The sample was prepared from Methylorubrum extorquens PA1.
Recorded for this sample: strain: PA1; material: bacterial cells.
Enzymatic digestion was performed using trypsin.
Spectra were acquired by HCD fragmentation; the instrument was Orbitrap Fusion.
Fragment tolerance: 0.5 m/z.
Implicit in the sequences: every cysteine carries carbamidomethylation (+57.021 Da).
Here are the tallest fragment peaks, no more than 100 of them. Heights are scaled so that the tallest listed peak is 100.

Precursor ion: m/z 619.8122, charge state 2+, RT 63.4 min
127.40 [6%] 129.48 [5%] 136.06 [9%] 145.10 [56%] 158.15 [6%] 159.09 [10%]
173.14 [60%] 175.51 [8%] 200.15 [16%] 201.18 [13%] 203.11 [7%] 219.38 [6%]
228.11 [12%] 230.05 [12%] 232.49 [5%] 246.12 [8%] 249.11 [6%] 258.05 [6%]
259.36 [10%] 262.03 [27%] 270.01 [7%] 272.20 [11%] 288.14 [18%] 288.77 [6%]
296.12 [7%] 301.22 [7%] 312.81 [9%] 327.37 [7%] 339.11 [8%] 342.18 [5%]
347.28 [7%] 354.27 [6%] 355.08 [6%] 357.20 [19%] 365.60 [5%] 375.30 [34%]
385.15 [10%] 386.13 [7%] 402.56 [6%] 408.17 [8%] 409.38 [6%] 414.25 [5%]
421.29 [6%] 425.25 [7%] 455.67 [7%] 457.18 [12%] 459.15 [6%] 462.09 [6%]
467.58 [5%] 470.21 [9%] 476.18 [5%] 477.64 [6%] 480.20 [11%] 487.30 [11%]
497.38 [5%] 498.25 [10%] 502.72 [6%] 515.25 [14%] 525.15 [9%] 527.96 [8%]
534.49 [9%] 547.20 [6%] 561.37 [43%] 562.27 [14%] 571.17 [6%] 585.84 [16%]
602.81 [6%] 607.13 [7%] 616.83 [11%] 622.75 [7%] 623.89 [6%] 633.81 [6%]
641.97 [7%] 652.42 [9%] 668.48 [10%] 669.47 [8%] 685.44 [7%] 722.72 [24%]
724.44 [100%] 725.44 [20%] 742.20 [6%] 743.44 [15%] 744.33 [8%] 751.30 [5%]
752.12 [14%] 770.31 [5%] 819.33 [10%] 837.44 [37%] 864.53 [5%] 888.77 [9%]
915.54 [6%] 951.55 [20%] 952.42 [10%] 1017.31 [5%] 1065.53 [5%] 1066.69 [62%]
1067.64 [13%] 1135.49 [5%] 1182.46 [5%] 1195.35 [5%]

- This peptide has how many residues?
  It has 10 residues.

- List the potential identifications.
  * TADNLYWLSR, 0.99

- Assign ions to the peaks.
  375.30: y3
561.37: y4
724.44: y5
837.44: y6
951.55: y7
1066.69: y8
173.14: b2
288.14: b3
515.25: b5
864.53: b7
158.15: y1-NH3
357.20: y3-H2O
385.15: b4-NH3
497.38: b5-H2O
498.25: b5-NH3
145.10: a2
487.30: a5
136.06: imm Y
159.09: imm W
562.27: y4 isotope
725.44: y5 isotope
952.42: y7 isotope
1067.64: y8 isotope

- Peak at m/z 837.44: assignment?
  m/z 837.44 is y6: the last 6 residues (LYWLSR), charge 1+.

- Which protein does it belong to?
  A alpha-helical domain with a conserved ER moti (BK022_10330, A0A1S1P4Z6), residues 5 to 14.